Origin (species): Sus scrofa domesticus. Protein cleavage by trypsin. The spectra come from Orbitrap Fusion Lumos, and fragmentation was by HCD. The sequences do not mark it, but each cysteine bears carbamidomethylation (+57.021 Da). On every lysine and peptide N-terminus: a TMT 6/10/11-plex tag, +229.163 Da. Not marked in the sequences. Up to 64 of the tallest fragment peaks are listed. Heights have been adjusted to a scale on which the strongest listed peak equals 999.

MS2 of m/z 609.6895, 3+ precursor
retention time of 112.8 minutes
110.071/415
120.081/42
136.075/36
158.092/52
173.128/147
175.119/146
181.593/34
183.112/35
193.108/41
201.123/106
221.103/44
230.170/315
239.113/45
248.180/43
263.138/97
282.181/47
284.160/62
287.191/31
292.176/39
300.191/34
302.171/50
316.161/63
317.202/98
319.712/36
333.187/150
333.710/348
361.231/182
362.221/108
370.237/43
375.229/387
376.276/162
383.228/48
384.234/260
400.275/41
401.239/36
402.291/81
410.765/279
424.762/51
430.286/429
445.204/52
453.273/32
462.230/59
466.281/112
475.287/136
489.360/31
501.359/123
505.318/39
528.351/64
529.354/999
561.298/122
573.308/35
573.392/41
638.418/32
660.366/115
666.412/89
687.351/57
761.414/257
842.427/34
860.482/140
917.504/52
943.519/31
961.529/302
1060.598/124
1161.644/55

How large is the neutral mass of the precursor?
1826.047 Da, i.e. (m/z − 1.00728) × 3.

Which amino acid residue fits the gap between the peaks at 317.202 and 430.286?
The difference is 113.084, which corresponds to leucine or isoleucine (L/I), residue mass 113.084.

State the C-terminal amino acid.
Arginine, R.

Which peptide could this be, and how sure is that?
SLVHTVTVTVVEGTR
Reliability: very strong

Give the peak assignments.
529.354 -> b_3; 430.286 -> b_2; 110.071 -> H immonium; 375.229 -> b_5-H2O++; 333.710 -> b_4++; 230.170 -> intact tag; 961.529 -> y_9; 384.234 -> b_5++; 761.414 -> y_7; 333.187 -> y_3; 173.128 -> internal-TV-CO; 175.119 -> y_1; 860.482 -> y_8; 475.287 -> b_7-H2O++; 1060.598 -> y_10; 501.359 -> a_3; 561.298 -> y_5; 660.366 -> y_6; 201.123 -> internal-TV; 317.202 -> b_1; 666.412 -> b_4; 402.291 -> a_2; 316.161 -> y_3-NH3; 284.160 -> internal-TVT-H2O; 462.230 -> y_4; 1161.644 -> y_11; 158.092 -> y_1-NH3; 445.204 -> y_4-NH3; 424.762 -> b_6-H2O++; 302.171 -> internal-TVT; 282.181 -> internal-VTV-H2O; 239.113 -> internal-HT; 221.103 -> internal-HT-H2O; 401.239 -> internal-TVTV; 183.112 -> internal-TV-H2O; 300.191 -> internal-VTV; 638.418 -> a_4; 943.519 -> y_9-H2O

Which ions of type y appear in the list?
y1, y3, y4, y5, y6, y7, y8, y9, y10 and y11.

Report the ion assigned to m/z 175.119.
The signal at m/z 175.119 corresponds to y_1, namely the last residue (R), charge 1+.

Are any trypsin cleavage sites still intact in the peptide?
The peptide contains none.

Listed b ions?
b1, b2, b3, b4 and b5.